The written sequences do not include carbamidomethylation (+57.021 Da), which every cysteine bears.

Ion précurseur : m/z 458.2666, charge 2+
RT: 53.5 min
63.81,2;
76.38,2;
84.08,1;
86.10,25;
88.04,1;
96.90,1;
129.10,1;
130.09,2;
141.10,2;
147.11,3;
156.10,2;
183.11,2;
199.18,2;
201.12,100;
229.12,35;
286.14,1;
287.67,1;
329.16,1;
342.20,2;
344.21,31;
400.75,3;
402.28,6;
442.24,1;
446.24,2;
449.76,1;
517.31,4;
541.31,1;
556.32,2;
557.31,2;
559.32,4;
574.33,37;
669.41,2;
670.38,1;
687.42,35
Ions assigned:
84.08	immonium K-NH3
86.10	immonium L/I
88.04	a1
129.10	y1-H2O
130.09	y1-NH3
147.11	y1
201.12	a2
229.12	b2
286.14	int(LGD)
287.67	y5++
329.16	int(GDR)
342.20	b3
344.21	y6++
400.75	y7++
402.28	y3
442.24	int(LGDR)
449.76	precursor-NH3++
517.31	y4
556.32	y5-H2O
557.31	y5-NH3
574.33	y5
669.41	y6-H2O
687.42	y6
What it could be:
- DILGDRVK	99%
Theoretical neutral mass: 914.5185 Da; Share of listed intensity explained: 93%; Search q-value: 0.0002; Source protein: Amine oxidase [flavin-containing] B (Maob, Q8BW75); Position in protein: 223-230; Precursor neutral mass: 914.519 Da; Order not shown by the fragments: R6-V7

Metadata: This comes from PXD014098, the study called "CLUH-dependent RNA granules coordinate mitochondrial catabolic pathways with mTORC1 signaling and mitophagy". The sample was taken from Mus musculus. Recorded for this sample: material: primary hepatocytes; genotype: liver-specific Cluh knockout. The digesting enzyme was trypsin. These are HCD spectra acquired on Q Exactive.